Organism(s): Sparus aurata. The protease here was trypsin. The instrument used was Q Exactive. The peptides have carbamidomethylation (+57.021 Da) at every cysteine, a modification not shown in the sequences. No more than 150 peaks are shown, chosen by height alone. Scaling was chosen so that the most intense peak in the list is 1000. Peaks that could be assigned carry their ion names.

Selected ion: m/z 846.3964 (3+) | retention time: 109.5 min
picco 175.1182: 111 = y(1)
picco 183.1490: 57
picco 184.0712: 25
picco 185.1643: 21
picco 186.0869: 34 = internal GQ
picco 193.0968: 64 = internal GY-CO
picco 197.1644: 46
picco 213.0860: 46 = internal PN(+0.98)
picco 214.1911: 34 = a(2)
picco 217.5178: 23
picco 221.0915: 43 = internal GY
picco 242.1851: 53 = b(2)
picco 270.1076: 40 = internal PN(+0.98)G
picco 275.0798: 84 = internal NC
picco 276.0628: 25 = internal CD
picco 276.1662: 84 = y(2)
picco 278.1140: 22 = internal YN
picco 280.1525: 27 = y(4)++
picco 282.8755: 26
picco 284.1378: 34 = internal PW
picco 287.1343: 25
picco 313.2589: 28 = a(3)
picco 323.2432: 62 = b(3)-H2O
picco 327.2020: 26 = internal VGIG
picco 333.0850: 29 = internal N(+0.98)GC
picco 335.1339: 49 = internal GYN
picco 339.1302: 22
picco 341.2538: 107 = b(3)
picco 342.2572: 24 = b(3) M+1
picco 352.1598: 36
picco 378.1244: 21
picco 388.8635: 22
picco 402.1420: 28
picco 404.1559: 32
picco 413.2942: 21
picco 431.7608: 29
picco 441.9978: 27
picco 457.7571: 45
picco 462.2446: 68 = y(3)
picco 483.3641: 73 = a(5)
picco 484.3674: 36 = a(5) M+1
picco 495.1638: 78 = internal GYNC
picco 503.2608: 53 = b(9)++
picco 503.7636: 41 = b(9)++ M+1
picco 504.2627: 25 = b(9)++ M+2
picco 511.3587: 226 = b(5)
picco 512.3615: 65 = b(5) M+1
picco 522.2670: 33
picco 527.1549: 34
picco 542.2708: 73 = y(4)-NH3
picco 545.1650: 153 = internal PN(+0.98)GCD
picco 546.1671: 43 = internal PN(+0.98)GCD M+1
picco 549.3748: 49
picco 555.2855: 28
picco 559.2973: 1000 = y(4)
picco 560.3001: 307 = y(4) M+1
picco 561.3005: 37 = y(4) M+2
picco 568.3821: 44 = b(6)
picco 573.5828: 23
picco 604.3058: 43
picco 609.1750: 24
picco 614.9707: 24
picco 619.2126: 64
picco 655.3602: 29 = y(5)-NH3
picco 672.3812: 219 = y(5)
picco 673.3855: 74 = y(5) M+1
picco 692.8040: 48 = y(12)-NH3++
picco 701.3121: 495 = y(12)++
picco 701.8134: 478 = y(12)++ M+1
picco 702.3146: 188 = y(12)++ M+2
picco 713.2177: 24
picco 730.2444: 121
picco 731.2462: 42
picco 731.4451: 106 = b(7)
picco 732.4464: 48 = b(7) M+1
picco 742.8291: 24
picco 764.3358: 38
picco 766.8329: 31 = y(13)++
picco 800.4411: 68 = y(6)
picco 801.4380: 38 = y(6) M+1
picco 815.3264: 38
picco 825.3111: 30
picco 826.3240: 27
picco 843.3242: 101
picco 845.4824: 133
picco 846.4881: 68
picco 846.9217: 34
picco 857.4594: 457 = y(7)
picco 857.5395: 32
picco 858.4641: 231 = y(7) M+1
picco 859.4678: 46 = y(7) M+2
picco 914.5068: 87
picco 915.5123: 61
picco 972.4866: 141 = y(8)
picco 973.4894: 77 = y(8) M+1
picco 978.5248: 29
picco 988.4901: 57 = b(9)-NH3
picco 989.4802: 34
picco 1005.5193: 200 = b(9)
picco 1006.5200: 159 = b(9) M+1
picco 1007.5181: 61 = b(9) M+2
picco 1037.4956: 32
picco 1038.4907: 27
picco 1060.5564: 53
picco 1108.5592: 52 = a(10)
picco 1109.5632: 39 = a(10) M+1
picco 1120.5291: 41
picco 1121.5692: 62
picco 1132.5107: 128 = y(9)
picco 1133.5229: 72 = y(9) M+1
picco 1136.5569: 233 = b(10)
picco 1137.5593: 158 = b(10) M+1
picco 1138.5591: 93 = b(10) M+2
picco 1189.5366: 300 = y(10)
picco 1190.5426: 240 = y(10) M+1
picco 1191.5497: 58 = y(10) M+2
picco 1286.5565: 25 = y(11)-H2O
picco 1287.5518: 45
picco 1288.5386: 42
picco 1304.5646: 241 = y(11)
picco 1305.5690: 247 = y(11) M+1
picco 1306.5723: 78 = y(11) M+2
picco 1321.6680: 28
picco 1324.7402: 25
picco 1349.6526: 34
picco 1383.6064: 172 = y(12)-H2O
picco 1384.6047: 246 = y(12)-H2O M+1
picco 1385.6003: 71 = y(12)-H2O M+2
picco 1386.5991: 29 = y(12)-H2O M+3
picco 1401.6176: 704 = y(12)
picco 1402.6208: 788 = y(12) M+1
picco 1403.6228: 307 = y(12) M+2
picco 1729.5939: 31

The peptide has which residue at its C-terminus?
Arginine, R.

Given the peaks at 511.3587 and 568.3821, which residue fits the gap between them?
The gap comes to 57.0234. The residue that fits is glycine (G), residue mass 57.0215.

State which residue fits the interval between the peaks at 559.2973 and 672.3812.
The gap equals 113.0839 and corresponds to leucine or isoleucine (L/I), which has a residue mass of 113.0841.

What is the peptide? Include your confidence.
KIVGIGYNCMPN(+0.98)GCDGQLPWTR
Est. probability: 0.99